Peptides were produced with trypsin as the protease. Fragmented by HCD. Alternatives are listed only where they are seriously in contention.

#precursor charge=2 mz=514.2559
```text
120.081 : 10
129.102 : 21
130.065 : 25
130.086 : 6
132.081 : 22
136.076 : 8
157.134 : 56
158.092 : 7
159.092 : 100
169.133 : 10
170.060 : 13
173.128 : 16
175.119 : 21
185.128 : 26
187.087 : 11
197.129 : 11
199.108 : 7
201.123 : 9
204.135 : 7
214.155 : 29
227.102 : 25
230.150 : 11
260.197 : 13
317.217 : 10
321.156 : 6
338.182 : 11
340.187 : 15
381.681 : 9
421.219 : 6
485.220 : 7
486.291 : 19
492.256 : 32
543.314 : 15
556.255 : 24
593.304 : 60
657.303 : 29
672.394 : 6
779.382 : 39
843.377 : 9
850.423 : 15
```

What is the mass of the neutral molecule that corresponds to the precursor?
1026.497 Da = 2 × (m/z − 1.00728).

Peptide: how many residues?
Residue count: 8.

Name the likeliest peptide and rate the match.
LAWTAM[+15.9949]YR
Chance of being right: 99%

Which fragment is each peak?
136.076 immonium Y, 157.134 a2, 158.092 y1-NH3, 159.092 immonium W, 175.119 y1, 185.128 b2, 321.156 y2-NH3, 338.182 y2, 421.219 y3-CH4SO, 485.220 y3, 492.256 y4-CH4SO, 556.255 y4, 593.304 y5-CH4SO, 657.303 y5, 779.382 y6-CH4SO, 843.377 y6, 850.423 y7-CH4SO

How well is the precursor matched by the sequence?
Theory gives m/z 514.2551; the error is then +1.5 ppm.

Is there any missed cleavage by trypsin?
Zero.

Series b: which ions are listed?
b2.

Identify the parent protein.
Large ribosomal subunit protein eL24y (RPL24B, P38666), residues 51 to 58; number of other genes with the same peptide: 2.